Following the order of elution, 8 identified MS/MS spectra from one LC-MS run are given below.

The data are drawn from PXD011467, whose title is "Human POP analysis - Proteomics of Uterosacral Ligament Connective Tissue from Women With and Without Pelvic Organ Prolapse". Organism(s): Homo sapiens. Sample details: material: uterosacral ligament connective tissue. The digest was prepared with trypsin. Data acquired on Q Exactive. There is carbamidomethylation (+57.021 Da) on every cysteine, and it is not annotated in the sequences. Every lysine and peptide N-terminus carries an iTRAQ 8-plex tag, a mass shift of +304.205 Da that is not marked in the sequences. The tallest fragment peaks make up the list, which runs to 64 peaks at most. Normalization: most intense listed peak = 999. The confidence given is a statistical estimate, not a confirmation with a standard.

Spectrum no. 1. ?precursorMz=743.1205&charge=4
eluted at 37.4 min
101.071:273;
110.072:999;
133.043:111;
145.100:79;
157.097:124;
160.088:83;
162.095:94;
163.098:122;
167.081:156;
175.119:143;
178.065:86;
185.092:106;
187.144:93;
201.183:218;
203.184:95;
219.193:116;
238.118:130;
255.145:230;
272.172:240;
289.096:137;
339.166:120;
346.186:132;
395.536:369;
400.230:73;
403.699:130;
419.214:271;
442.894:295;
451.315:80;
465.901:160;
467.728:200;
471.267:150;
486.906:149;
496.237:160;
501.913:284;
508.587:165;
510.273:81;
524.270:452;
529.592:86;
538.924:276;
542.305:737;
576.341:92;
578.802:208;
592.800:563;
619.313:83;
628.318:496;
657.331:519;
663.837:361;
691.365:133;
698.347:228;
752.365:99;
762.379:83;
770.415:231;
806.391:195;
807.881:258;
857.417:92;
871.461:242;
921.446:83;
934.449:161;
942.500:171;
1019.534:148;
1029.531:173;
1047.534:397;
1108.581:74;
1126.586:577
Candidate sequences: {"RDDDGALHAACQVQPSATLDAAQPR picked at isotope +2": "99%"}
Formula: C115[13C]7H199N40[15N]O43S | Bond coverage: 22 of 24 | Observed mass: 2968.453 Da (M+2 peak) | Order not fixed by the main ion series: R1-D2, G5-A6
Annotation:
101.071:273 imm(Q);
110.072:999 imm(H);
133.043:111 imm(C(cam));
145.100:79 unassigned;
157.097:124 internal PS-CO;
160.088:83 unassigned;
162.095:94 unassigned;
163.098:122 unassigned;
167.081:156 internal PS-H2O;
175.119:143 y1;
178.065:86 unassigned;
185.092:106 internal PS;
187.144:93 unassigned;
201.183:218 unassigned;
203.184:95 unassigned;
219.193:116 unassigned;
238.118:130 unassigned;
255.145:230 y2-NH3;
272.172:240 y2;
289.096:137 internal CQ;
339.166:120 unassigned;
346.186:132 b3^2;
395.536:369 b8^3;
400.230:73 y3;
403.699:130 b4^2;
419.214:271 b9^3;
442.894:295 b10^3;
451.315:80 unassigned;
465.901:160 unassigned;
467.728:200 b6^2;
471.267:150 y4;
486.906:149 unassigned;
496.237:160 b11^3;
501.913:284 unassigned;
508.587:165 unassigned;
510.273:81 unassigned;
524.270:452 b7^2;
529.592:86 unassigned;
538.924:276 b12^3;
542.305:737 y5;
576.341:92 b2;
578.802:208 unassigned;
592.800:563 b8^2;
619.313:83 b9-H2O^2;
628.318:496 b9^2;
657.331:519 y6;
663.837:361 b10^2;
691.365:133 b3;
698.347:228 unassigned;
752.365:99 unassigned;
762.379:83 unassigned;
770.415:231 y7;
806.391:195 b4;
807.881:258 b12^2;
857.417:92 b13^2;
871.461:242 y8;
921.446:83 b14^2;
934.449:161 b6;
942.500:171 y9;
1019.534:148 a7;
1029.531:173 y10;
1047.534:397 b7;
1108.581:74 y11-H2O;
1126.586:577 y11

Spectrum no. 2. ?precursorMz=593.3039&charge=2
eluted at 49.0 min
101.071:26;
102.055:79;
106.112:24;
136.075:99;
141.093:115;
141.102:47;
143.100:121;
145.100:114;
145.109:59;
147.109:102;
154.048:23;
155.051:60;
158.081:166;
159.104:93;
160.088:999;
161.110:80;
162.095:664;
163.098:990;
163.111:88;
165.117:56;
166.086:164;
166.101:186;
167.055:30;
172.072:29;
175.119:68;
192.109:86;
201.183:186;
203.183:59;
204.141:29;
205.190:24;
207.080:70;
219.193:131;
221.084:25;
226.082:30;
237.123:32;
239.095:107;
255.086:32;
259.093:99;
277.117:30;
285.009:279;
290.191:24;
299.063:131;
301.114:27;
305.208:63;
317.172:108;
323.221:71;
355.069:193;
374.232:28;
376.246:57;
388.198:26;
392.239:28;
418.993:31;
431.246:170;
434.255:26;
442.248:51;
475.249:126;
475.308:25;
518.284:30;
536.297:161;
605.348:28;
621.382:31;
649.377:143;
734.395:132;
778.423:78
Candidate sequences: {"SSGIENGAF": "90%"}
Formula: C44[13C]7H80N13[15N]O18 | Bond coverage: 5 of 8 | Observed mass: 1184.593 Da | Peptide ends: one end was not made by the enzyme | Order not fixed by the main ion series: S1-G3, N6-G7
Annotation:
101.071:26 unassigned;
102.055:79 imm(E);
106.112:24 unassigned;
136.075:99 unassigned;
141.093:115 unassigned;
141.102:47 unassigned;
143.100:121 unassigned;
145.100:114 unassigned;
145.109:59 unassigned;
147.109:102 unassigned;
154.048:23 unassigned;
155.051:60 unassigned;
158.081:166 unassigned;
159.104:93 unassigned;
160.088:999 unassigned;
161.110:80 unassigned;
162.095:664 unassigned;
163.098:990 unassigned;
163.111:88 unassigned;
165.117:56 unassigned;
166.086:164 y1;
166.101:186 unassigned;
167.055:30 unassigned;
172.072:29 unassigned;
175.119:68 unassigned;
192.109:86 unassigned;
201.183:186 unassigned;
203.183:59 unassigned;
204.141:29 unassigned;
205.190:24 unassigned;
207.080:70 unassigned;
219.193:131 unassigned;
221.084:25 unassigned;
226.082:30 unassigned;
237.123:32 y2;
239.095:107 unassigned;
255.086:32 unassigned;
259.093:99 unassigned;
277.117:30 unassigned;
285.009:279 unassigned;
290.191:24 unassigned;
299.063:131 unassigned;
301.114:27 unassigned;
305.208:63 unassigned;
317.172:108 unassigned;
323.221:71 unassigned;
355.069:193 unassigned;
374.232:28 unassigned;
376.246:57 unassigned;
388.198:26 unassigned;
392.239:28 unassigned;
418.993:31 unassigned;
431.246:170 unassigned;
434.255:26 unassigned;
442.248:51 unassigned;
475.249:126 unassigned;
475.308:25 unassigned;
518.284:30 b3-H2O;
536.297:161 b3;
605.348:28 unassigned;
621.382:31 a4;
649.377:143 b4;
734.395:132 unassigned;
778.423:78 b5

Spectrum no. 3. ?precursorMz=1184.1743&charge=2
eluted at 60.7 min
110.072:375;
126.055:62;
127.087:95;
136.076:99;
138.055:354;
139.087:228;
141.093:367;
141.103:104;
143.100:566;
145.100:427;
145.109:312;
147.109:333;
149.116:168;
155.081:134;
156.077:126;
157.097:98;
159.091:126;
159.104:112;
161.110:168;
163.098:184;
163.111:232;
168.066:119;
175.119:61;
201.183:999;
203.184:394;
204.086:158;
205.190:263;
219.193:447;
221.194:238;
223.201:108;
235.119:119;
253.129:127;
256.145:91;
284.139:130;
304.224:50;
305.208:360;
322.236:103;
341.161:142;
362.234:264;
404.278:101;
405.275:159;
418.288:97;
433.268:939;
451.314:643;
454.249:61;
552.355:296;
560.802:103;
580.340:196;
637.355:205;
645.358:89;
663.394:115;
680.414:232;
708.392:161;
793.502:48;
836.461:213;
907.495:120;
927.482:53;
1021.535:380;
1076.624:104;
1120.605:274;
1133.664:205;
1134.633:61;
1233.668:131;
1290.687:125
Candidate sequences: {"QFGAQANVIGPWIQTK picked at isotope +1": "99%"}
Formula: C95[13C]14H172N28[15N]2O28 | Bond coverage: 14 of 15 | Observed mass: 2366.334 Da (M+1 peak) | Order not fixed by the main ion series: P11-W12
Annotation:
110.072:375 unassigned;
126.055:62 unassigned;
127.087:95 unassigned;
136.076:99 unassigned;
138.055:354 unassigned;
139.087:228 unassigned;
141.093:367 unassigned;
141.103:104 unassigned;
143.100:566 unassigned;
145.100:427 unassigned;
145.109:312 unassigned;
147.109:333 unassigned;
149.116:168 unassigned;
155.081:134 unassigned;
156.077:126 unassigned;
157.097:98 unassigned;
159.091:126 imm(W);
159.104:112 unassigned;
161.110:168 unassigned;
163.098:184 unassigned;
163.111:232 unassigned;
168.066:119 unassigned;
175.119:61 unassigned;
201.183:999 unassigned;
203.184:394 unassigned;
204.086:158 unassigned;
205.190:263 unassigned;
219.193:447 unassigned;
221.194:238 unassigned;
223.201:108 unassigned;
235.119:119 unassigned;
253.129:127 unassigned;
256.145:91 unassigned;
284.139:130 unassigned;
304.224:50 unassigned;
305.208:360 whole tag;
322.236:103 unassigned;
341.161:142 internal GPW;
362.234:264 unassigned;
404.278:101 unassigned;
405.275:159 a1;
418.288:97 unassigned;
433.268:939 b1;
451.314:643 y1;
454.249:61 unassigned;
552.355:296 y2;
560.802:103 unassigned;
580.340:196 b2;
637.355:205 b3;
645.358:89 unassigned;
663.394:115 y3-NH3;
680.414:232 y3;
708.392:161 b4;
793.502:48 y4;
836.461:213 b5;
907.495:120 b6;
927.482:53 unassigned;
1021.535:380 b7;
1076.624:104 y6;
1120.605:274 b8;
1133.664:205 y7;
1134.633:61 unassigned;
1233.668:131 b9;
1290.687:125 b10

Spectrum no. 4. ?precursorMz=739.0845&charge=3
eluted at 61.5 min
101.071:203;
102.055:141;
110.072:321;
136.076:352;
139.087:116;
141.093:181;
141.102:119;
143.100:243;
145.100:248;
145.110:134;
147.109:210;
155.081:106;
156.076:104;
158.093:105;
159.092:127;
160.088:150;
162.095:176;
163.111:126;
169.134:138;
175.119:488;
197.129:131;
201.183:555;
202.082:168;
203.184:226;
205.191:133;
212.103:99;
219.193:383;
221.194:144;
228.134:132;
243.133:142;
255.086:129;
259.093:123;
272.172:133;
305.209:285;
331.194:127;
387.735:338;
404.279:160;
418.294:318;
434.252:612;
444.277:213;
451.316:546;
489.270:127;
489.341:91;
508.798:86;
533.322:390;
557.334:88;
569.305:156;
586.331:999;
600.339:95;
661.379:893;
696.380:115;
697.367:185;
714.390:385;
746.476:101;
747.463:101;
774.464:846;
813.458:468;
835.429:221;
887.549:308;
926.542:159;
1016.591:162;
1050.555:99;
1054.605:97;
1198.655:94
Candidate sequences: {"EVQLVETGGGLIQPGGSLR picked at isotope +1": "99%"}
Formula: C89[13C]7H164N27[15N]O31 | Bond coverage: 9 of 18 | Observed mass: 2214.232 Da (M+1 peak) | Order not fixed by the main ion series: V5-G8, G9-I12, G15-L18
Annotation:
101.071:203 imm(Q);
102.055:141 imm(E);
110.072:321 unassigned;
136.076:352 unassigned;
139.087:116 unassigned;
141.093:181 unassigned;
141.102:119 unassigned;
143.100:243 unassigned;
145.100:248 unassigned;
145.110:134 unassigned;
147.109:210 unassigned;
155.081:106 unassigned;
156.076:104 unassigned;
158.093:105 y1-NH3;
159.092:127 unassigned;
160.088:150 unassigned;
162.095:176 unassigned;
163.111:126 unassigned;
169.134:138 unassigned;
175.119:488 y1;
197.129:131 unassigned;
201.183:555 unassigned;
202.082:168 internal GGS;
203.184:226 unassigned;
205.191:133 unassigned;
212.103:99 internal PGG;
219.193:383 unassigned;
221.194:144 unassigned;
228.134:132 internal GGL;
243.133:142 unassigned;
255.086:129 unassigned;
259.093:123 unassigned;
272.172:133 unassigned;
305.209:285 unassigned;
331.194:127 unassigned;
387.735:338 unassigned;
404.279:160 unassigned;
418.294:318 unassigned;
434.252:612 b1;
444.277:213 unassigned;
451.316:546 unassigned;
489.270:127 y5;
489.341:91 unassigned;
508.798:86 unassigned;
533.322:390 b2;
557.334:88 unassigned;
569.305:156 y6-NH3;
586.331:999 y6;
600.339:95 unassigned;
661.379:893 b3;
696.380:115 y7-H2O;
697.367:185 y7-NH3;
714.390:385 y7;
746.476:101 unassigned;
747.463:101 unassigned;
774.464:846 b4;
813.458:468 unassigned;
835.429:221 unassigned;
887.549:308 unassigned;
926.542:159 unassigned;
1016.591:162 unassigned;
1050.555:99 unassigned;
1054.605:97 y11;
1198.655:94 unassigned

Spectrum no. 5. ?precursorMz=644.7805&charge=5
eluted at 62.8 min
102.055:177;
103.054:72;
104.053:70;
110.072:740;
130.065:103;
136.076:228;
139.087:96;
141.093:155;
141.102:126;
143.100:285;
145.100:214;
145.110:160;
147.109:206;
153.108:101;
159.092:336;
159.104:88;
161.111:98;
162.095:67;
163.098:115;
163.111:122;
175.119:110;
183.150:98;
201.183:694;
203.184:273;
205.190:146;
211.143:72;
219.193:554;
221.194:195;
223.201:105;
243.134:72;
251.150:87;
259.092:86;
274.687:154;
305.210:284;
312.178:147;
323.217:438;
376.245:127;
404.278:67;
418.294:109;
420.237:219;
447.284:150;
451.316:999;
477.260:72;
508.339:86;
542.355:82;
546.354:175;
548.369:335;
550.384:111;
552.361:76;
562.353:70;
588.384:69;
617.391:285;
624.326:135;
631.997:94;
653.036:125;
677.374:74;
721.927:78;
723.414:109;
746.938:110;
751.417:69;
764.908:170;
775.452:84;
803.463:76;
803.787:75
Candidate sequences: {"AAVAWEAGKPLSIEEIEVAPPK picked at isotope +2": "90%"}
Formula: C127[13C]21H241N34[15N]3O41 | Bond coverage: 9 of 21 | Observed mass: 3218.866 Da (M+2 peak) | Order not fixed by the main ion series: E6-K9, P10-A19
Annotation:
102.055:177 imm(E);
103.054:72 unassigned;
104.053:70 unassigned;
110.072:740 unassigned;
130.065:103 unassigned;
136.076:228 unassigned;
139.087:96 unassigned;
141.093:155 unassigned;
141.102:126 unassigned;
143.100:285 unassigned;
145.100:214 unassigned;
145.110:160 unassigned;
147.109:206 unassigned;
153.108:101 unassigned;
159.092:336 imm(W);
159.104:88 unassigned;
161.111:98 unassigned;
162.095:67 unassigned;
163.098:115 unassigned;
163.111:122 unassigned;
175.119:110 unassigned;
183.150:98 unassigned;
201.183:694 unassigned;
203.184:273 unassigned;
205.190:146 unassigned;
211.143:72 unassigned;
219.193:554 unassigned;
221.194:195 unassigned;
223.201:105 unassigned;
243.134:72 unassigned;
251.150:87 unassigned;
259.092:86 unassigned;
274.687:154 y2^2;
305.210:284 whole tag;
312.178:147 unassigned;
323.217:438 y3^2;
376.245:127 b1;
404.278:67 unassigned;
418.294:109 unassigned;
420.237:219 unassigned;
447.284:150 b2;
451.316:999 y1;
477.260:72 unassigned;
508.339:86 unassigned;
542.355:82 unassigned;
546.354:175 b3;
548.369:335 y2;
550.384:111 unassigned;
552.361:76 unassigned;
562.353:70 unassigned;
588.384:69 unassigned;
617.391:285 b4;
624.326:135 unassigned;
631.997:94 unassigned;
653.036:125 unassigned;
677.374:74 unassigned;
721.927:78 unassigned;
723.414:109 unassigned;
746.938:110 b9^2;
751.417:69 unassigned;
764.908:170 unassigned;
775.452:84 unassigned;
803.463:76 b5;
803.787:75 unassigned

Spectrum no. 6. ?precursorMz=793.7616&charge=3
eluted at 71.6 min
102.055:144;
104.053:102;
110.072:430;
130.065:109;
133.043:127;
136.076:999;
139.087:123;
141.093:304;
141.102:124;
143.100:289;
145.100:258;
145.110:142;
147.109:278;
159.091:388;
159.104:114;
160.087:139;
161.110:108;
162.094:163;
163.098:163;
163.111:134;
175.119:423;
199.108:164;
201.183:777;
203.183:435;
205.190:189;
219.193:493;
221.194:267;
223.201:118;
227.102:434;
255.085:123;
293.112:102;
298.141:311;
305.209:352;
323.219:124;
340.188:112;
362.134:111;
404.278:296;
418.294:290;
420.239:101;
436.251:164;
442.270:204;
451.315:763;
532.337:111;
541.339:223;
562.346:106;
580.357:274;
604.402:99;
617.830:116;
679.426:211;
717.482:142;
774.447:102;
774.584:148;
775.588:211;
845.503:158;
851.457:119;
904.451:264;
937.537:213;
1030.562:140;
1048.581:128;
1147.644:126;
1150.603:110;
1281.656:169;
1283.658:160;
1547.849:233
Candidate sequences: {"VSLLDDTVYECVVEK picked at isotope +2": "99%"}
Formula: C91[13C]14H173N23[15N]2O34S | Bond coverage: 8 of 14 | Observed mass: 2378.263 Da (M+2 peak) | Order not fixed by the main ion series: S2-L3, D5-T7, Y9-V12
Annotation:
102.055:144 imm(E);
104.053:102 unassigned;
110.072:430 unassigned;
130.065:109 unassigned;
133.043:127 imm(C(cam));
136.076:999 imm(Y);
139.087:123 unassigned;
141.093:304 unassigned;
141.102:124 unassigned;
143.100:289 unassigned;
145.100:258 unassigned;
145.110:142 unassigned;
147.109:278 unassigned;
159.091:388 unassigned;
159.104:114 unassigned;
160.087:139 unassigned;
161.110:108 unassigned;
162.094:163 unassigned;
163.098:163 unassigned;
163.111:134 unassigned;
175.119:423 unassigned;
199.108:164 unassigned;
201.183:777 unassigned;
203.183:435 unassigned;
205.190:189 unassigned;
219.193:493 unassigned;
221.194:267 unassigned;
223.201:118 unassigned;
227.102:434 unassigned;
255.085:123 unassigned;
293.112:102 unassigned;
298.141:311 unassigned;
305.209:352 whole tag;
323.219:124 unassigned;
340.188:112 unassigned;
362.134:111 unassigned;
404.278:296 b1;
418.294:290 unassigned;
420.239:101 unassigned;
436.251:164 unassigned;
442.270:204 unassigned;
451.315:763 y1;
532.337:111 unassigned;
541.339:223 unassigned;
562.346:106 y2-H2O;
580.357:274 y2;
604.402:99 b3;
617.830:116 unassigned;
679.426:211 y3;
717.482:142 b4;
774.447:102 unassigned;
774.584:148 unassigned;
775.588:211 unassigned;
845.503:158 unassigned;
851.457:119 unassigned;
904.451:264 unassigned;
937.537:213 unassigned;
1030.562:140 b7-H2O;
1048.581:128 b7;
1147.644:126 b8;
1150.603:110 unassigned;
1281.656:169 unassigned;
1283.658:160 unassigned;
1547.849:233 unassigned

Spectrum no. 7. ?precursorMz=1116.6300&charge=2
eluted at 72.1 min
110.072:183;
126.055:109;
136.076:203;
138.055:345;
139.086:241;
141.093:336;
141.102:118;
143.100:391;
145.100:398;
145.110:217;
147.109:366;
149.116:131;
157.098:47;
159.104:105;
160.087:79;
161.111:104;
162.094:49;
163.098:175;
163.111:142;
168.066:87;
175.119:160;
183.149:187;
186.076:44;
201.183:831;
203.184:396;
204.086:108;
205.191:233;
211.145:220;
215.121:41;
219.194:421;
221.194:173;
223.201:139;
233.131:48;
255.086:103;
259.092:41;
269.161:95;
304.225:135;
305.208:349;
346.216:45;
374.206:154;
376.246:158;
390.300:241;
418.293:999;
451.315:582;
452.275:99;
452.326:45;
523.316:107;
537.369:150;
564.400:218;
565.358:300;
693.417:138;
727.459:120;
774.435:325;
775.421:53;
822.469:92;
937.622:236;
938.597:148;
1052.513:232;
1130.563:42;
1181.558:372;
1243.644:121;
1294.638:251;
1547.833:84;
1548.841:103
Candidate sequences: {"LFQEDDEIPLYLK picked at isotope +1": "99%"}
Formula: C90[13C]14H163N21[15N]2O30 | Bond coverage: 10 of 12 | Observed mass: 2231.245 Da (M+1 peak) | Order not fixed by the main ion series: P9-L10
Annotation:
110.072:183 unassigned;
126.055:109 unassigned;
136.076:203 imm(Y);
138.055:345 unassigned;
139.086:241 unassigned;
141.093:336 unassigned;
141.102:118 unassigned;
143.100:391 unassigned;
145.100:398 unassigned;
145.110:217 unassigned;
147.109:366 unassigned;
149.116:131 unassigned;
157.098:47 unassigned;
159.104:105 unassigned;
160.087:79 unassigned;
161.111:104 unassigned;
162.094:49 unassigned;
163.098:175 unassigned;
163.111:142 unassigned;
168.066:87 unassigned;
175.119:160 unassigned;
183.149:187 unassigned;
186.076:44 unassigned;
201.183:831 unassigned;
203.184:396 unassigned;
204.086:108 unassigned;
205.191:233 unassigned;
211.145:220 unassigned;
215.121:41 unassigned;
219.194:421 unassigned;
221.194:173 unassigned;
223.201:139 unassigned;
233.131:48 unassigned;
255.086:103 unassigned;
259.092:41 unassigned;
269.161:95 unassigned;
304.225:135 unassigned;
305.208:349 whole tag;
346.216:45 unassigned;
374.206:154 internal PLY;
376.246:158 unassigned;
390.300:241 a1;
418.293:999 b1;
451.315:582 y1;
452.275:99 unassigned;
452.326:45 unassigned;
523.316:107 unassigned;
537.369:150 a2;
564.400:218 y2;
565.358:300 b2;
693.417:138 b3;
727.459:120 y3;
774.435:325 unassigned;
775.421:53 unassigned;
822.469:92 b4;
937.622:236 unassigned;
938.597:148 unassigned;
1052.513:232 b6;
1130.563:42 unassigned;
1181.558:372 b7;
1243.644:121 unassigned;
1294.638:251 b8;
1547.833:84 unassigned;
1548.841:103 unassigned

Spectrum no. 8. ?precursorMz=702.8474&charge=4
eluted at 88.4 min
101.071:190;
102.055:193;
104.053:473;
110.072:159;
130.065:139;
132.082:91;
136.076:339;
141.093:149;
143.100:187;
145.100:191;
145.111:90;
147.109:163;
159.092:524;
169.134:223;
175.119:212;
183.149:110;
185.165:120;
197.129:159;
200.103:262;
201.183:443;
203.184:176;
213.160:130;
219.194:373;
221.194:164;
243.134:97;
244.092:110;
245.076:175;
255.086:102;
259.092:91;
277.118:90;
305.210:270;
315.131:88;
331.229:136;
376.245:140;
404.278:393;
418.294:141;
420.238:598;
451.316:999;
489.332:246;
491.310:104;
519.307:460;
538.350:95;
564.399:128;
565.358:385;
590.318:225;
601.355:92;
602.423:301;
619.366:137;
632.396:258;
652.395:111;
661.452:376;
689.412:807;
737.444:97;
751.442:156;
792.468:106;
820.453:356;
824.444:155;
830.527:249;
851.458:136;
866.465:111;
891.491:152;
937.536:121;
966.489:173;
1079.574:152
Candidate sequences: {"DVLGMAQDEMAQAFEDWNK picked at isotope +2": "98%"}
Formula: C108[13C]14H188N30[15N]2O39S2 | Bond coverage: 10 of 18 | Observed mass: 2807.360 Da (M+2 peak) | Order not fixed by the main ion series: Q7-E15
Annotation:
101.071:190 imm(Q);
102.055:193 imm(E);
104.053:473 imm(M);
110.072:159 unassigned;
130.065:139 unassigned;
132.082:91 unassigned;
136.076:339 unassigned;
141.093:149 unassigned;
143.100:187 unassigned;
145.100:191 unassigned;
145.111:90 unassigned;
147.109:163 unassigned;
159.092:524 imm(W);
169.134:223 unassigned;
175.119:212 unassigned;
183.149:110 unassigned;
185.165:120 unassigned;
197.129:159 unassigned;
200.103:262 unassigned;
201.183:443 unassigned;
203.184:176 unassigned;
213.160:130 unassigned;
219.194:373 unassigned;
221.194:164 unassigned;
243.134:97 unassigned;
244.092:110 unassigned;
245.076:175 unassigned;
255.086:102 unassigned;
259.092:91 unassigned;
277.118:90 unassigned;
305.210:270 whole tag;
315.131:88 internal AQD;
331.229:136 unassigned;
376.245:140 unassigned;
404.278:393 unassigned;
418.294:141 unassigned;
420.238:598 b1;
451.316:999 y1;
489.332:246 unassigned;
491.310:104 a2;
519.307:460 b2;
538.350:95 unassigned;
564.399:128 unassigned;
565.358:385 y2;
590.318:225 unassigned;
601.355:92 unassigned;
602.423:301 unassigned;
619.366:137 unassigned;
632.396:258 b3;
652.395:111 unassigned;
661.452:376 unassigned;
689.412:807 b4;
737.444:97 unassigned;
751.442:156 y3;
792.468:106 unassigned;
820.453:356 b5;
824.444:155 unassigned;
830.527:249 unassigned;
851.458:136 unassigned;
866.465:111 y4;
891.491:152 b6;
937.536:121 unassigned;
966.489:173 unassigned;
1079.574:152 unassigned